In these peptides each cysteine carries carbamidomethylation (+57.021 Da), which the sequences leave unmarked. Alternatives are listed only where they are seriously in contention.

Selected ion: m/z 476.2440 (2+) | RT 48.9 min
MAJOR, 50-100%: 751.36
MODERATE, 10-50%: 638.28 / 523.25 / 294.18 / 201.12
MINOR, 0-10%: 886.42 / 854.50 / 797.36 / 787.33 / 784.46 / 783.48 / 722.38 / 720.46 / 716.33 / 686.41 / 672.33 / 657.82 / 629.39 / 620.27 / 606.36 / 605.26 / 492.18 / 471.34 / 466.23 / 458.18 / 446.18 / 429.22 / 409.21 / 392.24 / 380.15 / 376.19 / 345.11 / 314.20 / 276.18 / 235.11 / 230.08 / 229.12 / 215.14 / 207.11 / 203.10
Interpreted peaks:
y2 +FK 294.18
y3 +D 409.21
y4 +G 466.23
y5 +G 523.25
y6 +D 638.28
y7 +L 751.36
y7^2 376.19
b2 +SL 201.12
b3 +L 314.20
y6-H2O 620.27
internal-LD 229.12
internal-DGGD 345.11
ID: SLLDGGDFK [high, 99%]
Elemental formula: C42H66N10O15 | Monoisotopic mass: 950.4709 Da | Precursor error: +2.7 ppm | Explained intensity: 78% | Backbone bonds with an ion: 6 of 8 | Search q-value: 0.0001 | Order not shown by the fragments: S1-L2, F8-K9

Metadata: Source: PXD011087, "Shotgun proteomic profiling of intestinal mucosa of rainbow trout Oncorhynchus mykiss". The sample analysed here came from Oncorhynchus mykiss. Sample details: material: posterior intestinal mucosa; treatment: mock exposure (sterile tryptic soya broth); time: 3 days post exposure; extract: FASP tryptic digest. The peptides come from proteins digested with trypsin. Instrument = TripleTOF 5600.